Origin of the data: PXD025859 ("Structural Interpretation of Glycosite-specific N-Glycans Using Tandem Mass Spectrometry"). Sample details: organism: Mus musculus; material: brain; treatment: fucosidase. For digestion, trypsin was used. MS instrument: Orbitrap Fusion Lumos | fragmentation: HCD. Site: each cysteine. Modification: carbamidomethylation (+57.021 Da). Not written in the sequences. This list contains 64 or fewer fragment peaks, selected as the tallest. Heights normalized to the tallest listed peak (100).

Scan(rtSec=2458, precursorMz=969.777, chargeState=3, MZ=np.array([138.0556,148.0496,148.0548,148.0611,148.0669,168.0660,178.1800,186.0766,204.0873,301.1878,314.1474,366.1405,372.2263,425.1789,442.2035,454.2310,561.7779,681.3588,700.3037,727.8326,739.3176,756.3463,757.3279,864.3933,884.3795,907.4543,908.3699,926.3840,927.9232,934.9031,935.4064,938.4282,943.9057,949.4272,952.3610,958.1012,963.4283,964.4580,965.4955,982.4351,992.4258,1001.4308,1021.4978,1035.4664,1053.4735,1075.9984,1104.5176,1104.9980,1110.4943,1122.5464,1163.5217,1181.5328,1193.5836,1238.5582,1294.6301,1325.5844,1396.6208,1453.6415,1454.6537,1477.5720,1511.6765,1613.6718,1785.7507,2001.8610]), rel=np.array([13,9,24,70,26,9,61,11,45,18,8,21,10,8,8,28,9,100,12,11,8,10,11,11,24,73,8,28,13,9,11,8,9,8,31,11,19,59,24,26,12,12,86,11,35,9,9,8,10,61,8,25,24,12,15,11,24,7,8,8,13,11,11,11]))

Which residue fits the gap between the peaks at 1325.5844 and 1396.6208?
Observed difference: 71.0364. Matching residue: alanine (A). Residue mass: 71.0371.

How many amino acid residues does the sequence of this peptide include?
The peptide is 36 residues long.

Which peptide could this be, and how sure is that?
GQGAGAGGGSGPGAAGAGSAGCTATGGPEPPDAGPK
Confidence in the match: near certain, 99%

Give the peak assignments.
  681.3588 y7
  1021.4978 y11
  907.4543 y9
  1122.5464 y12
  1053.4735 b15
  454.2310 y9^2
  982.4351 b14
  1181.5328 b17
  1396.6208 b20
  1193.5836 y13
  963.4283 y22^2
  301.1878 y3
  1294.6301 y14
  1511.6765 y16
  927.9232 y21^2
  700.3037 b10
  1238.5582 b18
  1035.4664 b15-H2O
  1785.7507 b24
  757.3279 b11
  1325.5844 b19
  727.8326 y15^2
  1613.6718 b22
  756.3463 y16^2
  1110.4943 b16
  372.2263 y4
  1104.5176 y26^2
  561.7779 y12^2
  1075.9984 y25^2
  442.2035 b6
  314.1474 b4
  1454.6537 y15
  1163.5217 b17-H2O
  739.3176 b11-H2O
  425.1789 b6-NH3
  1453.6415 b21

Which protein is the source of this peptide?
Metabotropic glutamate receptor 5 (Grm5, Q3UVX5, Mus musculus), residues 959 to 994.

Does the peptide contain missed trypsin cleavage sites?
Zero.